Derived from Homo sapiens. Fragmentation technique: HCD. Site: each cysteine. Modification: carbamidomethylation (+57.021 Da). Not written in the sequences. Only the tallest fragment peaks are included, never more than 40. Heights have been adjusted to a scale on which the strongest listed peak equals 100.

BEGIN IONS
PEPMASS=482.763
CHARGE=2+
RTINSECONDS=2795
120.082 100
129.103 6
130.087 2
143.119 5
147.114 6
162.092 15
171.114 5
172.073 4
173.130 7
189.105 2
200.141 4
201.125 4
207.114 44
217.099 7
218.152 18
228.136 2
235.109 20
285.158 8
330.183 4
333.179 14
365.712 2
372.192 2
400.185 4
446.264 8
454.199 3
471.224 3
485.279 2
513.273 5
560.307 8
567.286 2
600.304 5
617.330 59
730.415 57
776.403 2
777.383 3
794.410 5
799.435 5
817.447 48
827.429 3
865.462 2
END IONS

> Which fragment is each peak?
147.114  y1+ +K
218.152  y2+ +A
333.179  y3+ +D
446.264  y4+ +L
560.307  y5+ +N
617.330  y6+ +G
730.415  y7+ +L
365.712  y7++
817.447  y8+ +S
235.109  b2+ +FS
129.103  y1-H2O+
130.087  y1-NH3+
200.141  y2-H2O+
201.125  y2-NH3+
600.304  y6-NH3+
799.435  y8-H2O+
217.099  b2-H2O+
330.183  b3-H2O+
207.114  a2+
143.119  int. LG-CO
171.114  int. LG
172.073  int. GN
228.136  int. NL
285.158  int. LGN
372.192  int. SLGN
400.185  int. GNLD
120.082  imm F

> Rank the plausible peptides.
FSLGNLDAK - very high, 99%

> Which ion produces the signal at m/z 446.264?
The peak at m/z 446.264 is y4+: the last 4 residues (LDAK), charge 1+.